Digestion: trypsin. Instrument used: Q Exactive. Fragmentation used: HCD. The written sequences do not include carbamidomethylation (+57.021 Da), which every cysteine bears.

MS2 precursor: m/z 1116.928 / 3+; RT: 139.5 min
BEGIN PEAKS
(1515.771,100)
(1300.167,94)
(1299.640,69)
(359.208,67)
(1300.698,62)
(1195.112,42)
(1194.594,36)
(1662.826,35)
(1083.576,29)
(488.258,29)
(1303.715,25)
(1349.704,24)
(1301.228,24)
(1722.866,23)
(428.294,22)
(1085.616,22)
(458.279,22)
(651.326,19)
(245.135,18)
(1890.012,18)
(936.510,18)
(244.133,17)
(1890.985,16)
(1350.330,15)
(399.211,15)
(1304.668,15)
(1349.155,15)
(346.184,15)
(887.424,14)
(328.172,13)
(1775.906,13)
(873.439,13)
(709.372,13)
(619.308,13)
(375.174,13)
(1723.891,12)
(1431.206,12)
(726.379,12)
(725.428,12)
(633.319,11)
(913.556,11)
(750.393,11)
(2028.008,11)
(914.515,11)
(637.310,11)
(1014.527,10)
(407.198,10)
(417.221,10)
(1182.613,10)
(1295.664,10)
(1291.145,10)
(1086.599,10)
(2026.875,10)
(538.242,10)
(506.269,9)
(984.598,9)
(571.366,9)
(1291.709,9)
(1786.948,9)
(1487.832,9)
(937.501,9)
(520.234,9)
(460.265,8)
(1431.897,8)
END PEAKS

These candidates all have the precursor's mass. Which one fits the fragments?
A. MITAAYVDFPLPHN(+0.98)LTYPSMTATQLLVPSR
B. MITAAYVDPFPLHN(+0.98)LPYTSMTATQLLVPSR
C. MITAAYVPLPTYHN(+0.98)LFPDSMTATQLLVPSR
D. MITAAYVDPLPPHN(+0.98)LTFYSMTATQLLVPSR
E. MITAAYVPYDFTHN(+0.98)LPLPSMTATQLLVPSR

Answer: C
Matched ions (b and y): 16 for A, 16 for B, 19 for C, 16 for D and 16 for E.

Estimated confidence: probable
Annotated peaks: {"244.13": "internal-TAA", "245.14": "b2", "328.17": "b3-H2O", "346.18": "b3", "359.21": "y3", "399.21": "b4-H2O", "407.20": "internal-TAAY", "417.22": "b4", "458.28": "y4", "460.27": "a5", "488.26": "b5", "571.37": "y5", "633.32": "b6-H2O", "651.33": "b6", "709.37": "internal-PLPTYH", "750.39": "b7", "913.56": "y8", "984.60": "y9", "1014.53": "y18²⁺", "1195.11": "y21²⁺", "1300.17": "y23²⁺", "1303.72": "y12", "1349.70": "y24²⁺", "1515.77": "y14", "1890.99": "y17", "2028.01": "y18"}